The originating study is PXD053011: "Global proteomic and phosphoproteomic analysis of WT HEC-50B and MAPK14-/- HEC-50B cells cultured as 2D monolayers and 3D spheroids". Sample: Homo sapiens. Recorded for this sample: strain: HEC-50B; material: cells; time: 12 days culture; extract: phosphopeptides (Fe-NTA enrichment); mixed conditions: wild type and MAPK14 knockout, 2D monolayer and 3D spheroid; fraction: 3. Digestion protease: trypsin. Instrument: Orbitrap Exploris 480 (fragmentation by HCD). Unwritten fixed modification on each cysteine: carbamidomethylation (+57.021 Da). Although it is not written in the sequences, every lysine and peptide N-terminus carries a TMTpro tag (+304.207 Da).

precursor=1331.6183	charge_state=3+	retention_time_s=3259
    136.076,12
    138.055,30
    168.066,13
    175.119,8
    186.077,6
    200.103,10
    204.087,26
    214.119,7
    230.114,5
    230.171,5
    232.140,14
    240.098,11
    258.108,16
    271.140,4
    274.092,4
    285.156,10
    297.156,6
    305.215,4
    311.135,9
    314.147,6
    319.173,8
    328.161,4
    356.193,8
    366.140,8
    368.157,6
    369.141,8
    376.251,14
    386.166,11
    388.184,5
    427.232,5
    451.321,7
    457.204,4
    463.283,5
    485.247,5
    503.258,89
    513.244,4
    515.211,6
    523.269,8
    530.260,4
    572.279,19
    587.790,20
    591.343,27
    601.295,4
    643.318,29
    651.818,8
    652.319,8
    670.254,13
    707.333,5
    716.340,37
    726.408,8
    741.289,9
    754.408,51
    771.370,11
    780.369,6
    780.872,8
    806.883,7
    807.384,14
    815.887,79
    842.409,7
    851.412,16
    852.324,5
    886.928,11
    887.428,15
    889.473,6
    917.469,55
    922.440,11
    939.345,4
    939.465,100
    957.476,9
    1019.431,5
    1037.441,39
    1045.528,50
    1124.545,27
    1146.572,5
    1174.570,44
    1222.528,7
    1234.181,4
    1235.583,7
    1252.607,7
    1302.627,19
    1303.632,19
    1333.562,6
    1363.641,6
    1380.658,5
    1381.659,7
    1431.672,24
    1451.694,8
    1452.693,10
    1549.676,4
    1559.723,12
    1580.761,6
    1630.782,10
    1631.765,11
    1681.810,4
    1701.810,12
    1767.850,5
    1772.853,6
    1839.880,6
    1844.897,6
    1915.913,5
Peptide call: ASQYYQEQEQAAAAAAAASTQAQQGQPAQAS[Phospho]PSSGR (95%)
Mods: phosphorylation on S31; Monoisotopic mass: 3991.8258 Da; Precursor error: +1.8 ppm; Explained intensity: 67%; Taxon: Homo sapiens; Precursor neutral mass: 3991.833 Da; Order not fixed by the main ion series: A14-Q21, A22-Q24, G25-Q26, P27-Q29, P32-S33
What each peak is: 175.119 [y(1)], 232.140 [y(2)], 319.173 [y(3)], 503.258 [y(5)], 670.254 [y(6)], 741.289 [y(7)], 1037.441 [y(10)], 1222.528 [y(12)], 1549.676 [y(15)], 376.251 [b(1)], 463.283 [b(2)], 591.343 [b(3)], 754.408 [b(4)], 917.469 [b(5)], 1045.528 [b(6)], 1174.570 [b(7)], 1302.627 [b(8)], 1431.672 [b(9)], 1559.723 [b(10)], 1630.782 [b(11)], 1701.810 [b(12)], 1772.853 [b(13)], 485.247 [y(5)-H2O], 572.279 [y(6)-H3PO4], 643.318 [y(7)-H3PO4], 771.370 [y(8)-H3PO4], 852.324 [y(8)-NH3], 842.409 [y(9)-H3PO4], 939.465 [y(10)-H3PO4], 1019.431 [y(10)-H2O], 1124.545 [y(12)-H3PO4], 1252.607 [y(13)-H3PO4], 1333.562 [y(13)-NH3], 1380.658 [y(14)-H3PO4], 1451.694 [y(15)-H3PO4], 1767.850 [y(18)-H3PO4], 726.408 [a(4)], 889.473 [a(5)], 1146.572 [a(7)], 200.103 [int(QA)], 214.119 [int(AAA)], 230.114 [int(TQ)], 240.098 [int(QE-H2O)], 258.108 [int(QE)], 271.140 [int(QAA)], 285.156 [int(AAAA)], 297.156 [int(QPA)], 314.147 [int(QQG)], 328.161 [int(QAQ)], 368.157 [int(QEQ-H2O)], 386.166 [int(QEQ)], 388.184 [int(ASTQ)], 457.204 [int(QEQA)], 515.211 [int(QEQE)], 136.076 [imm. Y], 305.215 [whole tag], 1303.632 [b(8) iso1], 1381.659 [y(14)-H3PO4 iso1], 1452.693 [y(15)-H3PO4 iso1]